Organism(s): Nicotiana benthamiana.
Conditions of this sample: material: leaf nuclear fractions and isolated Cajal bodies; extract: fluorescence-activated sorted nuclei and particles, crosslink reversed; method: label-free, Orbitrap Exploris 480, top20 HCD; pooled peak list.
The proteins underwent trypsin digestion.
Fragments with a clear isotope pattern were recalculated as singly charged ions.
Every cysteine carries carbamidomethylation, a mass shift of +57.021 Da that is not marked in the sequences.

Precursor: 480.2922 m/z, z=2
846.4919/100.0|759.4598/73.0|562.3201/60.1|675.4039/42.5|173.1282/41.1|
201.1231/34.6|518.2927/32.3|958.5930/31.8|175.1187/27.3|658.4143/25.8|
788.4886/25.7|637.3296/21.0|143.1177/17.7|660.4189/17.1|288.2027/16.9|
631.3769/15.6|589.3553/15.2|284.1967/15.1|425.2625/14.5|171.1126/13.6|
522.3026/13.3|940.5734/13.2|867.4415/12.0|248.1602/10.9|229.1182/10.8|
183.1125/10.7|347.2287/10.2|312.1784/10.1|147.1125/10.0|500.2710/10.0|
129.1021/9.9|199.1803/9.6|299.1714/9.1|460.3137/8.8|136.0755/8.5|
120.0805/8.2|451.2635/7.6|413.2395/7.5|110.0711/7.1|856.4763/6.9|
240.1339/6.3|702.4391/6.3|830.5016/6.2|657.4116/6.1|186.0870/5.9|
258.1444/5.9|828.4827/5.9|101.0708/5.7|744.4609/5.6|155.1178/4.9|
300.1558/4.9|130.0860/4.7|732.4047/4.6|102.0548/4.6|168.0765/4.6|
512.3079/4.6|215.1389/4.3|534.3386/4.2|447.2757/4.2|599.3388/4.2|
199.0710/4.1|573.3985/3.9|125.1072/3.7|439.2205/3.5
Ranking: {"LSGLELVTK": "99%"}
Theoretical neutral mass: 958.5699 Da; Precursor error: -0.1 ppm; Explained intensity: 40%; Source protein: DNA (cytosine-5-)-methyltransferase (CMT2, A0A0N9DV57); Protein positions: 434-442; Measured neutral mass: 958.570 Da
Labelled peaks:
846.4919/100.0 <y_8>|759.4598/73.0 <y_7>|562.3201/60.1 <?>|675.4039/42.5 <?>|173.1282/41.1 <a_2>|
201.1231/34.6 <b_2>|518.2927/32.3 <?>|958.5930/31.8 <?>|175.1187/27.3 <?>|658.4143/25.8 <?>|
788.4886/25.7 <?>|637.3296/21.0 <?>|143.1177/17.7 <?>|660.4189/17.1 <?>|288.2027/16.9 <?>|
631.3769/15.6 <?>|589.3553/15.2 <y_5>|284.1967/15.1 <?>|425.2625/14.5 <?>|171.1126/13.6 <?>|
522.3026/13.3 <?>|940.5734/13.2 <?>|867.4415/12.0 <?>|248.1602/10.9 <y_2>|229.1182/10.8 <?>|
183.1125/10.7 <b_2-18>|347.2287/10.2 <y_3>|312.1784/10.1 <?>|147.1125/10.0 <y_1>|500.2710/10.0 <b_5>|
129.1021/9.9 <y_1-18>|199.1803/9.6 <?>|299.1714/9.1 <?>|460.3137/8.8 <y_4>|136.0755/8.5 <?>|
120.0805/8.2 <?>|451.2635/7.6 <?>|413.2395/7.5 <internal GLEL>|110.0711/7.1 <?>|856.4763/6.9 <?>|
240.1339/6.3 <b_3-18>|702.4391/6.3 <y_6>|830.5016/6.2 <?>|657.4116/6.1 <?>|186.0870/5.9 <?>|
258.1444/5.9 <b_3>|828.4827/5.9 <y_8-18>|101.0708/5.7 <?>|744.4609/5.6 <?>|155.1178/4.9 <?>|
300.1558/4.9 <internal GLE>|130.0860/4.7 <y_1-17>|732.4047/4.6 <?>|102.0548/4.6 <Imm-E>|168.0765/4.6 <?>|
512.3079/4.6 <?>|215.1389/4.3 <?>|534.3386/4.2 <?>|447.2757/4.2 <?>|599.3388/4.2 <?>|
199.0710/4.1 <?>|573.3985/3.9 <?>|125.1072/3.7 <?>|439.2205/3.5 <?>